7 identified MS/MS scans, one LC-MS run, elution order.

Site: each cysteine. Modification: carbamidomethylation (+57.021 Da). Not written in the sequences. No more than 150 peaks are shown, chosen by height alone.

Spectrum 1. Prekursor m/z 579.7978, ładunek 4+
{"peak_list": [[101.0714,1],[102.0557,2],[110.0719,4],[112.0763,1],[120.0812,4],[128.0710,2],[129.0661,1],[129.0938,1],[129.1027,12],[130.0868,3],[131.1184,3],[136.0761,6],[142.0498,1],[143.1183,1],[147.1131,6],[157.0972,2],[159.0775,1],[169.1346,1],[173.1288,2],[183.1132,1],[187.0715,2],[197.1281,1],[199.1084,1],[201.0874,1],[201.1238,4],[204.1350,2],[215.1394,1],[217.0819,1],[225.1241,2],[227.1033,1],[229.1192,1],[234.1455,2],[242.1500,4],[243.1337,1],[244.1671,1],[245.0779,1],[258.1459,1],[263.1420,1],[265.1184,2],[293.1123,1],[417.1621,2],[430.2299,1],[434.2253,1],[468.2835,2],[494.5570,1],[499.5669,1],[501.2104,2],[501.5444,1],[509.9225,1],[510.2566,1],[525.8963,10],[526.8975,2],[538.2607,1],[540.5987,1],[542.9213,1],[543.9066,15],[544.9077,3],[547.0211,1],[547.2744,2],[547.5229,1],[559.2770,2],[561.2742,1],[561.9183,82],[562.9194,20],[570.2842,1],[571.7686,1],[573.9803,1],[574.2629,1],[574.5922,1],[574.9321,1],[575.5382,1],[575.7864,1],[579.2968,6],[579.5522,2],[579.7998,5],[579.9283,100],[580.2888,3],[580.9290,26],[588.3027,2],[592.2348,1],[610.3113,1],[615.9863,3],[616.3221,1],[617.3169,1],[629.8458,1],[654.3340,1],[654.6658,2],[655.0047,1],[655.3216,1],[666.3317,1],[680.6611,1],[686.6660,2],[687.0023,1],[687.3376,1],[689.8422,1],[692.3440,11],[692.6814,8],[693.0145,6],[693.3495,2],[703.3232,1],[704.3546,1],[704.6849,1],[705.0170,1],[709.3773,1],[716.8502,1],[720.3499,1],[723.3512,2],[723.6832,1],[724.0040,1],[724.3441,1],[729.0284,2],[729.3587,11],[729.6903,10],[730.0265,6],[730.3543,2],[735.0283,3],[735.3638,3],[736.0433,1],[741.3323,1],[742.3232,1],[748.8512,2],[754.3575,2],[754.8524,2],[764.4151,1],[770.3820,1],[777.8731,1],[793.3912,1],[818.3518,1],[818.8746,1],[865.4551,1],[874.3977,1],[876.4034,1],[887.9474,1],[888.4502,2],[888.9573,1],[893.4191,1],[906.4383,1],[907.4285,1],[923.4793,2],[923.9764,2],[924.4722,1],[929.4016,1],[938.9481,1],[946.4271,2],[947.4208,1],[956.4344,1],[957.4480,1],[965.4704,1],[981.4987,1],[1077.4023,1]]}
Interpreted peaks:
* 147.1131 = y1 +K
* 430.2299 = y4 +GPE
* 588.3027 = y6 +GT
* 703.3232 = y7 +D
* 818.3518 = y8 +D
* 887.9474 = y16^2
* 923.4793 = y17^2 +A
* 615.9863 = y17^3
* 654.3340 = y18^3 +D
* 692.3440 = y19^3 +N
* 735.0283 = y20^3 +Q
* 242.1500 = b2 +IQ
* 129.1027 = y1-18
* 130.0868 = y1-17
* 258.1459 = y2-18
* 570.2842 = y6-18
* 723.3512 = y13-17^2
* 225.1241 = b2-17
* 575.5382 = precursor-17^4
* 579.7998 = precursor^4
* 101.0714 = imm(Q)
* 102.0557 = imm(E)
* 120.0812 = imm(F)
* 575.7864 = precursor-17^4 13C
* 616.3221 = y17^3 13C
* 654.6658 = y18^3 13C
* 655.0047 = y18^3 13C2
* 692.6814 = y19^3 13C
* 693.0145 = y19^3 13C2
* 693.3495 = y19^3 13C3
* 735.3638 = y20^3 13C
* 888.4502 = y16^2 13C
* 888.9573 = y16^2 13C2
* 923.9764 = y17^2 13C
* 924.4722 = y17^2 13C2
Candidate sequences:
#1 IQNDAGVRIQFKQDDGTGPEK	90%
Formula: C98H158N30O35
Theoretical neutral mass: 2315.1506 Da
Precursor error: +5.0 ppm
Species: Homo sapiens

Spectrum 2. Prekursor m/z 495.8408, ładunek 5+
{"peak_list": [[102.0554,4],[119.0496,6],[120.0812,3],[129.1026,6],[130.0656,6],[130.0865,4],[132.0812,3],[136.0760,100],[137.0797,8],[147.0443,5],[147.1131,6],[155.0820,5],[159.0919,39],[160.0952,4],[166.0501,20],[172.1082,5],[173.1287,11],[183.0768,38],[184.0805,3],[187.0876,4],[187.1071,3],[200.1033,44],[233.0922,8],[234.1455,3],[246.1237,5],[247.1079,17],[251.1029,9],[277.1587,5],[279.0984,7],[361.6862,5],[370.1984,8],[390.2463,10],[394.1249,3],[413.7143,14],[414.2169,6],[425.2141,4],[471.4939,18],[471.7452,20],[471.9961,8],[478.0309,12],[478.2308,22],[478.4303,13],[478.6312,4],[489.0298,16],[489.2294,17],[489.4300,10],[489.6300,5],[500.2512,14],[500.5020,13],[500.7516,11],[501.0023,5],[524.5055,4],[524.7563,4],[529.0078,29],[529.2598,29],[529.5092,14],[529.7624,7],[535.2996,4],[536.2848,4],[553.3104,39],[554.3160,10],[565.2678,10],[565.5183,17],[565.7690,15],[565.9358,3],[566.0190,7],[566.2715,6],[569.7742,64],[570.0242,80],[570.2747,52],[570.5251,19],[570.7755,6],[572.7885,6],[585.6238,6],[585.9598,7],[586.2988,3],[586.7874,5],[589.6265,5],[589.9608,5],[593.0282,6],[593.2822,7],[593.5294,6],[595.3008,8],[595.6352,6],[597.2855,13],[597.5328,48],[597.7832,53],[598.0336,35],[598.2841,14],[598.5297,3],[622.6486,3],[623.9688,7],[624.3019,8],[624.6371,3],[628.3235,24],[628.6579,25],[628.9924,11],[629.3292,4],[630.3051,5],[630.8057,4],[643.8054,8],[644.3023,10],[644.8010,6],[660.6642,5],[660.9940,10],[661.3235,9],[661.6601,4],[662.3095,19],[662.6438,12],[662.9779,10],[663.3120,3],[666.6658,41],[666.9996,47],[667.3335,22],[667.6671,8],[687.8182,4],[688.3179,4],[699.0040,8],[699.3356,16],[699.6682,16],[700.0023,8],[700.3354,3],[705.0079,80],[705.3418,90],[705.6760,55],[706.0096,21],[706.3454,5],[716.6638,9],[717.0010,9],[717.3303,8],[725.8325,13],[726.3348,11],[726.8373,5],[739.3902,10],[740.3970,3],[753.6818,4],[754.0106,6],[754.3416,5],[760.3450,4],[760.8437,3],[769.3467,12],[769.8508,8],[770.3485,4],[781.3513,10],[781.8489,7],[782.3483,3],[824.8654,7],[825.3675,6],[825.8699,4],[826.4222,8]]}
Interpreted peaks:
* 147.1131 = y1 +K
* 234.1455 = y2 +S
* 390.2463 = y3 +R
* 553.3104 = y4 +Y
* 277.1587 = y4^2
* 739.3902 = y5 +W
* 370.1984 = y5^2
* 826.4222 = y6 +S
* 413.7143 = y6^2
* 595.3008 = y15^3
* 628.3235 = y16^3 +V
* 666.6658 = y17^3 +D
* 705.0079 = y18^3 +D
* 200.1033 = b2 +AQ
* 129.1026 = y1-18
* 130.0865 = y1-17
* 535.2996 = y4-18
* 536.2848 = y4-17
* 361.6862 = y5-17^2
* 183.0768 = b2-17
* 172.1082 = a2
* 394.1249 = int(YDD)
* 593.2822 = int(SWYR)
* 102.0554 = imm(E)
* 136.0760 = imm(Y)
* 159.0919 = imm(W)
* 137.0797 = imm(Y) 13C
* 160.0952 = imm(W) 13C
* 184.0805 = b2-17 13C
* 414.2169 = y6^2 13C
* 554.3160 = y4 13C
* 595.6352 = y15^3 13C
* 628.6579 = y16^3 13C
* 628.9924 = y16^3 13C2
* 629.3292 = y16^3 13C3
* 666.9996 = y17^3 13C
* 667.3335 = y17^3 13C2
* 667.6671 = y17^3 13C3
* 705.3418 = y18^3 13C
* 705.6760 = y18^3 13C2
* 706.0096 = y18^3 13C3
* 740.3970 = y5 13C
Candidate sequences:
#1 AQYDDVASRSRAEAESWYRSK	99%
Formula: C105H159N33O37
Theoretical neutral mass: 2474.1575 Da
Precursor error: +4.1 ppm
Species: Homo sapiens

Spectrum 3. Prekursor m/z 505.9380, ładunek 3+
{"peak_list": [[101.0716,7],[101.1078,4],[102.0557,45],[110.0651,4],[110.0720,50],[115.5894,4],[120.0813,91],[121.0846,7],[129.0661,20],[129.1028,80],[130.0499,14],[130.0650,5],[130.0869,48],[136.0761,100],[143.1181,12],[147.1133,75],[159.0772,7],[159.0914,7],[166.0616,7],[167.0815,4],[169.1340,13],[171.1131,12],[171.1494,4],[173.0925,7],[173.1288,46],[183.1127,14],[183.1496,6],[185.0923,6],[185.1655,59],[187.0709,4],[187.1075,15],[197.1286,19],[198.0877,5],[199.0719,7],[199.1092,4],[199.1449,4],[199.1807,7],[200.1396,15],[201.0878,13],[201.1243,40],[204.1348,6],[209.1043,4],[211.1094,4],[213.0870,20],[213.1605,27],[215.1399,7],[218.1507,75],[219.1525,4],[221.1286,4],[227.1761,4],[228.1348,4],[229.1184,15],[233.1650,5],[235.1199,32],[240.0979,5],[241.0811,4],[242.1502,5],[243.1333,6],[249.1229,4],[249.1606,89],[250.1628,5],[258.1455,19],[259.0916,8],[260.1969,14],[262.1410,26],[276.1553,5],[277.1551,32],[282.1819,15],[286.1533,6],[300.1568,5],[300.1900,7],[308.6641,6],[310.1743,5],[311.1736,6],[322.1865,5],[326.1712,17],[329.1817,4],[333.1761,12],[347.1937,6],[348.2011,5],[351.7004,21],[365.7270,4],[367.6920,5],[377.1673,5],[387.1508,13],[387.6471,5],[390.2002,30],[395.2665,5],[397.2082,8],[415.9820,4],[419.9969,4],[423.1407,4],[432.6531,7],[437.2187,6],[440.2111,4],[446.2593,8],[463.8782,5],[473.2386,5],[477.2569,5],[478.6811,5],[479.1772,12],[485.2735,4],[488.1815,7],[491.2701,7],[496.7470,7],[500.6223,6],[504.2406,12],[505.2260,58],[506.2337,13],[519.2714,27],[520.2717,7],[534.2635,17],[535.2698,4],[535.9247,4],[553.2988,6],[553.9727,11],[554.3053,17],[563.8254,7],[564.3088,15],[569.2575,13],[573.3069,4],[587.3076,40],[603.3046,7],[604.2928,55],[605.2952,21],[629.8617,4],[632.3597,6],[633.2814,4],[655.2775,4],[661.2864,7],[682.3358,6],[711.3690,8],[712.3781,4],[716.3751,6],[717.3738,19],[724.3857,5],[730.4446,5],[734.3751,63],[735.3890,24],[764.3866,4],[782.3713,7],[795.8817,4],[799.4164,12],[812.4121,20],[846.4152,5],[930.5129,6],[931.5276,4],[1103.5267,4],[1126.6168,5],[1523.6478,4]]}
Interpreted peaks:
* 147.1133 = y1 +K
* 218.1507 = y2 +A
* 333.1761 = y3 +N[+0.9840]
* 390.2002 = y4 +G
* 604.2928 = y6 +VD
* 717.3738 = y7 +I
* 846.4152 = y8 +E
* 1103.5267 = y11 +GAE
* 213.1605 = b2 +LV
* 300.1900 = b3 +S
* 799.4164 = b8
* 1126.6168 = b11 +IVD
* 129.1028 = y1-18
* 130.0869 = y1-17
* 200.1396 = y2-18
* 201.1243 = y2-17
* 282.1819 = b3-18
* 395.2665 = b4-18
* 185.1655 = a2
* 242.1502 = int(IGA)
* 258.1455 = int(SIG)
* 329.1817 = int(SIGA)
* 387.1508 = int(GAEE)
* 101.1078 = imm(K)
* 102.0557 = imm(E)
* 219.1525 = y2 13C
* 605.2952 = y6 13C
Candidate sequences:
#1 LVSIGAEEIVDGN[+0.9840]AK	99%
Formula: C65H110N16O25
Theoretical neutral mass: 1514.7828 Da
Precursor error: +6.2 ppm
Species: Homo sapiens

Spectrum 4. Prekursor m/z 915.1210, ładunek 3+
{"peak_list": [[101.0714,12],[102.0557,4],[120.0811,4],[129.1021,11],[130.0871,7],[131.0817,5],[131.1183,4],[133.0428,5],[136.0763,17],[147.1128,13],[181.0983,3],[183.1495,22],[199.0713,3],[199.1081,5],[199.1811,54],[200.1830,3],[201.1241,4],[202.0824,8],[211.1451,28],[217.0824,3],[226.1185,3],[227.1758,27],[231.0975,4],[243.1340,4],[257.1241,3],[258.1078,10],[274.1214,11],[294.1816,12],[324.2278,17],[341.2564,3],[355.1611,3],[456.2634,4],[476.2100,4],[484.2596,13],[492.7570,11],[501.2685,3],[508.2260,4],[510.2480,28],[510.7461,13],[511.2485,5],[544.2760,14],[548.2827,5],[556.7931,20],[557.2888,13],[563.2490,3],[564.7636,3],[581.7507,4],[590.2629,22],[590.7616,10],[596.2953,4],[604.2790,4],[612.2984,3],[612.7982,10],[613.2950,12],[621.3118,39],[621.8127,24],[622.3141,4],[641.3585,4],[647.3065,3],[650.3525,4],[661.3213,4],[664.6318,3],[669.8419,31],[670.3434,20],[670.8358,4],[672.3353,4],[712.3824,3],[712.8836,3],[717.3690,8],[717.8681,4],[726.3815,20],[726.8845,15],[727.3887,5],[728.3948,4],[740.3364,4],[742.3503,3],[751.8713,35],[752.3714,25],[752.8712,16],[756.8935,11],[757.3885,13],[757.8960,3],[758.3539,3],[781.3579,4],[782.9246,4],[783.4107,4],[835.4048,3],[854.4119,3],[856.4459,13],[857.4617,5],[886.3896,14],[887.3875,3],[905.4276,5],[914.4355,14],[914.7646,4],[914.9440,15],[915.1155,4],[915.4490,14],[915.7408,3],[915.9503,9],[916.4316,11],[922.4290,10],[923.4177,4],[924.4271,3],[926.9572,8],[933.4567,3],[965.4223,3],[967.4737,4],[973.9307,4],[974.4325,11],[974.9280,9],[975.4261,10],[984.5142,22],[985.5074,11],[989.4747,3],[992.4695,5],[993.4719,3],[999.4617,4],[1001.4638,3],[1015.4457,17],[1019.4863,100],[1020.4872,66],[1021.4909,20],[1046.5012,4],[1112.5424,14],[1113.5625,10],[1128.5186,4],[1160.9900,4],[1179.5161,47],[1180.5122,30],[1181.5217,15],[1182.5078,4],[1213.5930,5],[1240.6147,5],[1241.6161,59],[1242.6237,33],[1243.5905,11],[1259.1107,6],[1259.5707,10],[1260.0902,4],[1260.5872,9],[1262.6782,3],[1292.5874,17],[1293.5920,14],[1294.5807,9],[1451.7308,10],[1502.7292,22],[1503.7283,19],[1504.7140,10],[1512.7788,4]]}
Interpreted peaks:
* 147.1128 = y1 +K
* 294.1816 = y2 +F
* 544.2760 = y4 +SY
* 672.3353 = y5 +Q
* 835.4048 = y6 +Y
* 922.4290 = y7 +S
* 1019.4863 = y8 +P
* 510.2480 = y8^2
* 1179.5161 = y9 +C
* 590.2629 = y9^2
* 1292.5874 = y10 +L
* 1502.7292 = y12 +PL
* 751.8713 = y12^2
* 1259.1107 = y20^2
* 227.1758 = b2 +LI
* 641.3585 = b5 +Q[+0.9840]ER
* 856.4459 = b7 +SQ
* 984.5142 = b8 +Q
* 492.7570 = b8^2
* 556.7931 = b9^2 +Q
* 1241.6161 = b10 +E
* 621.3118 = b10^2
* 669.8419 = b11^2 +P
* 1451.7308 = b12 +L
* 726.3815 = b12^2
* 782.9246 = b13^2 +L
* 129.1021 = y1-18
* 130.0871 = y1-17
* 1001.4638 = y8-18
* 581.7507 = y9-17^2
* 999.4617 = y16-18^2
* 967.4737 = b8-17
* 548.2827 = b9-17^2
* 612.2984 = b10-18^2
* 612.7982 = b10-17^2
* 661.3213 = b11-17^2
* 717.3690 = b12-18^2
* 854.4119 = b14-17^2
* 199.1811 = a2
* 915.1155 = precursor^3
* 183.1495 = int(PL-28)
* 211.1451 = int(PL)
* 243.1340 = int(IQ[+0.9840])
* 257.1241 = int(QQ)
* 258.1078 = int(QE)
* 274.1214 = int(LC)
* 324.2278 = int(PLL)
* 355.1611 = int(QEP)
* 484.2596 = int(PLLC)
* 563.2490 = int(PSYQS)
* 101.0714 = imm(Q)
* 102.0557 = imm(E)
* 120.0811 = imm(F)
* 133.0428 = imm(C(cam))
* 136.0763 = imm(Y)
* 200.1830 = a2 13C
* 510.7461 = y8^2 13C
* 511.2485 = y8^2 13C2
* 590.7616 = y9^2 13C
* 613.2950 = b10-17^2 13C
* 621.8127 = b10^2 13C
* 622.3141 = b10^2 13C2
* 670.3434 = b11^2 13C
* 717.8681 = b12-18^2 13C
* 726.8845 = b12^2 13C
* 727.3887 = b12^2 13C2
* 752.3714 = y12^2 13C
* 752.8712 = y12^2 13C2
* 1020.4872 = y8 13C
* 1021.4909 = y8 13C2
* 1180.5122 = y9 13C
* 1181.5217 = y9 13C2
* 1242.6237 = b10 13C
* 1293.5920 = y10 13C
* 1503.7283 = y12 13C
Candidate sequences:
#1 LIQ[+0.9840]ERSQQQEPLLCPSYQSYFK	85%
#2 LIQERSQ[+0.9840]QQEPLLCPSYQSYFK	10%
Formula: C122H187N31O39S
Theoretical neutral mass: 2742.3323 Da
Precursor error: +3.2 ppm
Species: Homo sapiens

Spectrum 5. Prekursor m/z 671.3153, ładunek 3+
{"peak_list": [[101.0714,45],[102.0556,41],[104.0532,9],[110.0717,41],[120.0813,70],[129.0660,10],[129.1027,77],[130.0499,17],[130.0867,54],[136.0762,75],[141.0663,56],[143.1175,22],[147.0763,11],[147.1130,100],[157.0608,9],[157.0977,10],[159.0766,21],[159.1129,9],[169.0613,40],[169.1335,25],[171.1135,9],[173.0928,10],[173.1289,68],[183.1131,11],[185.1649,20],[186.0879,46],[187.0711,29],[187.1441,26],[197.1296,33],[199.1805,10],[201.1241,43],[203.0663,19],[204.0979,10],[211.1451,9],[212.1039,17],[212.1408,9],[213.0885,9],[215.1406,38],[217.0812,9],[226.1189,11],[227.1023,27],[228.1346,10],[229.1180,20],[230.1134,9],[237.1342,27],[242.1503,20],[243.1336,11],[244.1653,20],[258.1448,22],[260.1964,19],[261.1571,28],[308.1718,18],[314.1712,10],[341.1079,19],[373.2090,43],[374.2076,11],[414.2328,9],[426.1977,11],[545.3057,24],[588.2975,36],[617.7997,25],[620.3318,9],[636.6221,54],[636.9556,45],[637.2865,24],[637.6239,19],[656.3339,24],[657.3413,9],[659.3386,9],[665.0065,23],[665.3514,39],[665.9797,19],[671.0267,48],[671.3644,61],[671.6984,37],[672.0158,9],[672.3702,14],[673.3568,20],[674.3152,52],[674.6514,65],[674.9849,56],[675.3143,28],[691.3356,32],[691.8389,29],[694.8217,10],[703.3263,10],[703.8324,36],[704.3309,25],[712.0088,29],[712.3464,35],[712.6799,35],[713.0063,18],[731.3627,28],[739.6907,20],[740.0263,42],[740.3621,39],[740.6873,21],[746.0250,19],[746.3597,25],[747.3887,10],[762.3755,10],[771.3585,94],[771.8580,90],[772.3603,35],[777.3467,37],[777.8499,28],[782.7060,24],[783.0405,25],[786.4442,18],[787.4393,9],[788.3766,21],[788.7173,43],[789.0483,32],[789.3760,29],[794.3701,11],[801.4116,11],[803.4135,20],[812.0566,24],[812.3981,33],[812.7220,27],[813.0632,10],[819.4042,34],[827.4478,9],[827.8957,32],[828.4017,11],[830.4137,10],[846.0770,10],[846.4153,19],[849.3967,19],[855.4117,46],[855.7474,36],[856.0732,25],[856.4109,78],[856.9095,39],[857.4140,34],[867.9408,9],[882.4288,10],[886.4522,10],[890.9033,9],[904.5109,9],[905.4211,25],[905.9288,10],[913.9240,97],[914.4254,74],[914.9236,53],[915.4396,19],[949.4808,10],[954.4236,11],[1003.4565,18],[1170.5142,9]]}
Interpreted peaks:
* 147.1130 = y1 +K
* 373.2090 = y3 +PE
* 588.2975 = y5 +TN
* 703.3263 = y6 +D
* 617.7997 = y10^2
* 691.3356 = y11^2 +F
* 771.3585 = y12^2 +C
* 827.8957 = y13^2 +I
* 856.4109 = y14^2 +G
* 913.9240 = y15^2 +N[+0.9840]
* 186.0879 = b2 +AN
* 129.1027 = y1-18
* 130.0867 = y1-17
* 258.1448 = y2-18
* 905.4211 = y15-17^2
* 169.0613 = b2-17
* 341.1079 = b4-17
* 102.0556 = imm(E)
* 120.0813 = imm(F)
* 691.8389 = y11^2 13C
* 771.8580 = y12^2 13C
* 772.3603 = y12^2 13C2
* 828.4017 = y13^2 13C
* 856.9095 = y14^2 13C
* 857.4140 = y14^2 13C2
* 905.9288 = y15-17^2 13C
* 914.4254 = y15^2 13C
* 914.9236 = y15^2 13C2
Candidate sequences:
#1 ANN[+0.9840]GICFLRFDDTNPEK	99%
Formula: C86H130N24O30S
Theoretical neutral mass: 2010.9105 Da
Precursor error: +6.7 ppm
Species: Homo sapiens

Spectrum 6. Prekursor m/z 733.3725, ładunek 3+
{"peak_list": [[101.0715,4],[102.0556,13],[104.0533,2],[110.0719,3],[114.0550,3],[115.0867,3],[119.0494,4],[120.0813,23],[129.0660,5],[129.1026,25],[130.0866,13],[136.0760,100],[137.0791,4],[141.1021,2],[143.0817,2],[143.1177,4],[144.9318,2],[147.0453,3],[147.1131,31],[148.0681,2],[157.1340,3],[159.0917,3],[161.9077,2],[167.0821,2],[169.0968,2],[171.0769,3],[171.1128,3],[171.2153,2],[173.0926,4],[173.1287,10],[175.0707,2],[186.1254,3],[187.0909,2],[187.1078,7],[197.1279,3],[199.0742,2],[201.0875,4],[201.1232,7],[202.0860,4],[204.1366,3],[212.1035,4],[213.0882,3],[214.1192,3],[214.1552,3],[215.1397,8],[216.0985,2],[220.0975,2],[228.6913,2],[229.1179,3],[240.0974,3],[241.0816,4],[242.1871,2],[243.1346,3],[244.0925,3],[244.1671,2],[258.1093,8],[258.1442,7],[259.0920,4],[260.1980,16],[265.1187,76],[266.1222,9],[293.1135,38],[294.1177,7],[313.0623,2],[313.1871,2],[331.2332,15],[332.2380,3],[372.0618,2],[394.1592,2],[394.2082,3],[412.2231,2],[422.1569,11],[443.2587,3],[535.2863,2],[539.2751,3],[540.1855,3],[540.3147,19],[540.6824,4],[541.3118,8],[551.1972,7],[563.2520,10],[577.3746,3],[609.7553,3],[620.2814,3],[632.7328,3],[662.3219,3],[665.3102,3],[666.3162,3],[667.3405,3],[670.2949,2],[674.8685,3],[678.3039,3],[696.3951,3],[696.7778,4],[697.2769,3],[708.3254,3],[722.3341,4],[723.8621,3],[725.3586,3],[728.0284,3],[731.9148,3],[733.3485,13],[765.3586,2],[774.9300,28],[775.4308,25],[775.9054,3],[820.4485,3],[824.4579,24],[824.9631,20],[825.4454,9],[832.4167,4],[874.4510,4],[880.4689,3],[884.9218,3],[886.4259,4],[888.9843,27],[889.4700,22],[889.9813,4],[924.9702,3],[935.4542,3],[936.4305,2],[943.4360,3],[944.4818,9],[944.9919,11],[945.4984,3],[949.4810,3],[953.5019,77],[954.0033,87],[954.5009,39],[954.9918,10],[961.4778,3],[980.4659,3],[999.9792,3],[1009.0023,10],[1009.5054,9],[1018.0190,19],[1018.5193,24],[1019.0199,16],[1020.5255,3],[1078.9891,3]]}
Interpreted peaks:
* 147.1131 = y1 +K
* 260.1980 = y2 +L
* 331.2332 = y3 +A
* 577.3746 = y5 +FV
* 820.4485 = y7 +NE
* 949.4810 = y8 +E
* 1020.5255 = y9 +A
* 674.8685 = y12^2 +RAT
* 774.9300 = y14^2 +SL
* 824.4579 = y15^2 +V
* 888.9843 = y16^2 +E
* 953.5019 = y17^2 +E
* 1018.0190 = y18^2 +E
* 293.1135 = b2 +YE
* 422.1569 = b3 +E
* 551.1972 = b4 +E
* 539.2751 = b9^2
* 884.9218 = b15^2
* 129.1026 = y1-18
* 130.0866 = y1-17
* 242.1871 = y2-18
* 880.4689 = y16-17^2
* 944.4818 = y17-18^2
* 944.9919 = y17-17^2
* 1009.0023 = y18-18^2
* 265.1187 = a2
* 394.1592 = a3
* 143.1177 = int(VA-28)
* 169.0968 = int(VS-18)
* 171.1128 = int(VA)
* 173.0926 = int(AT)
* 173.1287 = int(SL-28)
* 187.1078 = int(VS)
* 201.0875 = int(AE)
* 201.1232 = int(SL)
* 216.0985 = int(EN-28)
* 229.1179 = int(EV)
* 241.0816 = int(EE-18)
* 244.0925 = int(EN)
* 259.0920 = int(EE)
* 102.0556 = imm(E)
* 120.0813 = imm(F)
* 136.0760 = imm(Y)
* 137.0791 = imm(Y) 13C
* 266.1222 = a2 13C
* 294.1177 = b2 13C
* 332.2380 = y3 13C
* 775.4308 = y14^2 13C
* 824.9631 = y15^2 13C
* 945.4984 = y17-17^2 13C
* 954.0033 = y17^2 13C
* 954.5009 = y17^2 13C2
* 1009.5054 = y18-18^2 13C
* 1018.5193 = y18^2 13C
* 1019.0199 = y18^2 13C2
Candidate sequences:
#1 YEEEVSLRATAENEFVALK	99%
Formula: C97H152N24O34
Theoretical neutral mass: 2197.0903 Da
Precursor error: +2.5 ppm

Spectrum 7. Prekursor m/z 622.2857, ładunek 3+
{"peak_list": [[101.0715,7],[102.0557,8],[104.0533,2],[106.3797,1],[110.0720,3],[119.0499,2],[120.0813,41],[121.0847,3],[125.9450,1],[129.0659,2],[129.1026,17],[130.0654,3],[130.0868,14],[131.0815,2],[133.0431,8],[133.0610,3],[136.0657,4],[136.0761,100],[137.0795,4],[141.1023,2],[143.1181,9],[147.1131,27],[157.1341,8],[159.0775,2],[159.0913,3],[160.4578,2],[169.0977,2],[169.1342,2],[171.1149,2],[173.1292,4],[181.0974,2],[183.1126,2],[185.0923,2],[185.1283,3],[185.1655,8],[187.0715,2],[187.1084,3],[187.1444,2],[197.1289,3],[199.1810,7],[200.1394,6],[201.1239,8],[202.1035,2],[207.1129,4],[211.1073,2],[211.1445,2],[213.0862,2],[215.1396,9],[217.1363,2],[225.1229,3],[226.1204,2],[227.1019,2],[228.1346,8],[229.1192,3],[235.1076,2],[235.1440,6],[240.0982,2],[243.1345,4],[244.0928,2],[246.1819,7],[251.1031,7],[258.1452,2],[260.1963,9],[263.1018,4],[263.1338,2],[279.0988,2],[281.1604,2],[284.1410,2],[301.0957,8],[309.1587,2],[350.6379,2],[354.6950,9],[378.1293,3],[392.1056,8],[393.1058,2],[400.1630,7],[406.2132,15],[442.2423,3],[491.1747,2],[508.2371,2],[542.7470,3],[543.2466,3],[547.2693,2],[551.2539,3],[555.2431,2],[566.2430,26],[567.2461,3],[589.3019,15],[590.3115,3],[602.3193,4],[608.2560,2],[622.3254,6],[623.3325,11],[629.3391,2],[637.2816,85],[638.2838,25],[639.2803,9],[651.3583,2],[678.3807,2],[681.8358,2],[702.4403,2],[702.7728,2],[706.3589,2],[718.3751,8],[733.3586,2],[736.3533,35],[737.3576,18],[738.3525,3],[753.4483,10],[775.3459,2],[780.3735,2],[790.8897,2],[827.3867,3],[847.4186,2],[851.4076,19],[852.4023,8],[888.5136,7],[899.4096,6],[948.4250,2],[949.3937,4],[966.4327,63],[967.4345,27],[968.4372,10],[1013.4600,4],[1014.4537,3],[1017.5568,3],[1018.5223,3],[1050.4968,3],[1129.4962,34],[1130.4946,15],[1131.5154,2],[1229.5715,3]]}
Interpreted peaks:
* 147.1131 = y1 +K
* 246.1819 = y2 +V
* 406.2132 = y3 +C
* 566.2430 = y4 +C
* 637.2816 = y5 +A
* 736.3533 = y6 +V
* 899.4096 = y7 +Y
* 442.2423 = b4
* 851.4076 = b7 +FFD
* 966.4327 = b8 +D
* 1129.4962 = b9 +Y
* 129.1026 = y1-18
* 130.0868 = y1-17
* 718.3751 = b6-18
* 948.4250 = b8-18
* 143.1181 = int(VA-28)
* 171.1149 = int(VA)
* 235.1076 = int(FD-28)
* 251.1031 = int(DY-28)
* 263.1018 = int(FD)
* 279.0988 = int(DY)
* 378.1293 = int(FDD)
* 392.1056 = int(ACC)
* 491.1747 = int(VACC)
* 120.0813 = imm(F)
* 133.0431 = imm(C(cam))
* 136.0761 = imm(Y)
* 121.0847 = imm(F) 13C
* 137.0795 = imm(Y) 13C
* 393.1058 = int(ACC) 13C
* 567.2461 = y4 13C
* 638.2838 = y5 13C
* 737.3576 = y6 13C
* 967.4345 = b8 13C
* 968.4372 = b8 13C2
* 1130.4946 = b9 13C
Candidate sequences:
#1 N[+0.9840]GRIFFDDYVACCVK	99%
Formula: C82H121N21O25S2
Theoretical neutral mass: 1863.8284 Da
Precursor error: +3.7 ppm
Species: Homo sapiens

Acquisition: The sample was obtained from Homo sapiens. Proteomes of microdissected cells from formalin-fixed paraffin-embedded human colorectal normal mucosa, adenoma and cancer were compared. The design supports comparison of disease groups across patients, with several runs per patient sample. Conditions of this sample: material: colorectal tissue, microdissected cells (FFPE); clinical group: cancer. For digestion, trypsin was used. The peptide ions were fragmented by HCD.